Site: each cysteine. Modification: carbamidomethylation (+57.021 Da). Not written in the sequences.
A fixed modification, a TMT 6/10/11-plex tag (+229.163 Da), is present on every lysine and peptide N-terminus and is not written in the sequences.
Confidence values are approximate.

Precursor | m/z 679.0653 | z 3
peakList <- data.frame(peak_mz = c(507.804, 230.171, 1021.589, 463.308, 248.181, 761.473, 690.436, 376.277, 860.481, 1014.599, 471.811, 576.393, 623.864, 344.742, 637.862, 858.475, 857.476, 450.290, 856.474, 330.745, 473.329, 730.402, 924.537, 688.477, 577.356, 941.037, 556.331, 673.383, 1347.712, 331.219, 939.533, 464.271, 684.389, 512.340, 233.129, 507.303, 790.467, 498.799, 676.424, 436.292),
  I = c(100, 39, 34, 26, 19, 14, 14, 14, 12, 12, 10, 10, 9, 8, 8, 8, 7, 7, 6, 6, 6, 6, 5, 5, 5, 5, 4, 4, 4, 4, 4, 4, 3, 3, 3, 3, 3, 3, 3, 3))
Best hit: TKPNDPYANLSK
Match probability: 0.99
Close rivals: none in contention
PTMs: only the fixed ones
Calculated mass: 2034.1718 Da
Precursor error: +1.1 ppm
Bonds covered: 10 of 11
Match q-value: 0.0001
Source protein: ATP-binding cassette sub-family F member 1 (Abcf1, A0A9J7J6T0)
Residues: 242-253
Organism: Cricetulus griseus
Observed mass: 2034.174 Da
Residues whose order the peaks leave open: P3-N4
Fragment annotation:
whole tag: 230.171
b1: 331.219
b2^2+: 344.742
y1: 376.277
b4^2+: 450.290
y2: 463.308
b5-H2O^2+: 498.799
b5^2+: 507.804
b6^2+: 556.331
y3: 576.393
b7^2+: 637.862
b8^2+: 673.383
int. KPND: 684.389
b2: 688.477
y4: 690.436
b9^2+: 730.402
y5: 761.473
y6: 924.537
b5: 1014.599
y7: 1021.589
y10: 1347.712

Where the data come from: Species sampled: Cricetulus griseus. Experimental condition: tmt channels: CHO-K1-IgG cells, CHL-YN-IgG cells, lung tissue (triplicates); fraction: 24. enzyme=trypsin. Which instrument and fragmentation? Orbitrap Fusion Lumos and HCD.